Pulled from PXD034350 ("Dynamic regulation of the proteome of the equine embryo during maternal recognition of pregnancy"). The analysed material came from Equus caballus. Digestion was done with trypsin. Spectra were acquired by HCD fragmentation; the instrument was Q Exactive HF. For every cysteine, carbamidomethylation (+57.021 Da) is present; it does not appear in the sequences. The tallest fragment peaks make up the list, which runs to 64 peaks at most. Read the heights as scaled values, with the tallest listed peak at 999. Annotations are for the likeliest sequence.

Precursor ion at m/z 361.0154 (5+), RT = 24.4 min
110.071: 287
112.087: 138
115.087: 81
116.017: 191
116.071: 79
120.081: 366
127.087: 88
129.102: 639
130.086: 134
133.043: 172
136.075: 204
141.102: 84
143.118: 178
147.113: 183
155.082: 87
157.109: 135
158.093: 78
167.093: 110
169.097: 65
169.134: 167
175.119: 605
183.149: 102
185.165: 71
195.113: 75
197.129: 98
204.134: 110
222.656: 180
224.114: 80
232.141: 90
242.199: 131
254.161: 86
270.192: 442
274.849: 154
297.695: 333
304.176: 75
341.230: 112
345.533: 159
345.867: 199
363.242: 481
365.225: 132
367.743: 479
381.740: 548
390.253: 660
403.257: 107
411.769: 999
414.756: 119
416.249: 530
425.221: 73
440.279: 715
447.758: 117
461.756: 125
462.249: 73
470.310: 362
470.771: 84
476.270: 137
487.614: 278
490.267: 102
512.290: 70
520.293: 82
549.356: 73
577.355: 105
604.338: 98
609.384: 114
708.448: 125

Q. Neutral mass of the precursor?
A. 1800.041 Da, obtained as 5 × (m/z − 1.00728).

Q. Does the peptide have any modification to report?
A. No reportable modification.

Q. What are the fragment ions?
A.
411.769,y7²⁺
440.279,y8²⁺
175.119,y1
381.740,b7²⁺
363.242,y6²⁺
270.192,b2
470.310,y4
297.695,b5²⁺
487.614,y13³⁺
133.043,C(cam) immonium
169.134,internal PV-CO
274.849,y7³⁺
112.087,R-NH3 immonium
157.109,y1-H2O
242.199,a2
708.448,y6-NH3
461.756,b8²⁺
609.384,y5-NH3
341.230,b3
403.257,y7-NH3²⁺
577.355,b5-NH3
490.267,b9²⁺
604.338,y11²⁺
197.129,internal PV
127.087,b2-NH3²⁺
155.082,internal GP
254.161,internal PR
141.102,internal AP-CO
520.293,y9²⁺
158.093,y1-NH3
169.097,internal AP

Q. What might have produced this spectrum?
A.
- RIAPRPACGPVRPVVR - 0.99

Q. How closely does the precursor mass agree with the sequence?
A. Calculated m/z 361.0156 implies an error of -0.6 ppm.

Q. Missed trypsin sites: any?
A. 1 altogether: after R1.

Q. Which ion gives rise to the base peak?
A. The peak at m/z 411.769 is y7²⁺: the last 7 residues (PVRPVVR), charge 2+.